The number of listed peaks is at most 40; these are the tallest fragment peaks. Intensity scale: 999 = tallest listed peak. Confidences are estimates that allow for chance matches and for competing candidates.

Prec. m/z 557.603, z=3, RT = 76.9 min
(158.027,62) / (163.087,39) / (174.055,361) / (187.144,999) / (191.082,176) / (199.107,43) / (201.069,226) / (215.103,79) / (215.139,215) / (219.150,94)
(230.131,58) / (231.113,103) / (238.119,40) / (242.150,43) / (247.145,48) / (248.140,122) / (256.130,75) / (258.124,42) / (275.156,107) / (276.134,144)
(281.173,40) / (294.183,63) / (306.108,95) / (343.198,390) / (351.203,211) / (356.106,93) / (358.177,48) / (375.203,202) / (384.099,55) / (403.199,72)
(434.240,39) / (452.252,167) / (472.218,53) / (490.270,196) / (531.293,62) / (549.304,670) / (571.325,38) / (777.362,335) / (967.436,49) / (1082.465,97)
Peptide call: TIQFVDW[+3.9949]C[+125.0477]PTGFK, 40%
Neutral mass: 1669.787 Da
Peak annotations:
* 187.144 = a2
* 199.107 = int PT
* 215.103 = int VD
* 215.139 = b2
* 219.150 = int FV-CO
* 238.119 = int PTG-H2O
* 242.150 = int IQ
* 247.145 = int FV
* 248.140 = int QF-CO
* 256.130 = int PTG
* 275.156 = y5 2+
* 276.134 = int QF
* 294.183 = y2
* 306.108 = int DW[+3.9949]
* 343.198 = b3
* 351.203 = y3
* 375.203 = int QFV
* 403.199 = int PTGF
* 434.240 = y4-H2O
* 452.252 = y4
* 490.270 = b4
* 531.293 = y5-H2O
* 549.304 = y5
* 571.325 = b5-H2O
* 777.362 = y6
* 967.436 = y7
* 1082.465 = y8

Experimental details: Organism(s): Homo sapiens. Experimental condition: strain: HAP1; material: cells; dose: 5 µM; time: 4 hours; extract: diGly (ubiquitin remnant) peptide enrichment. Enzyme: trypsin. Fragmentation by HCD; spectra measured on Q Exactive Plus.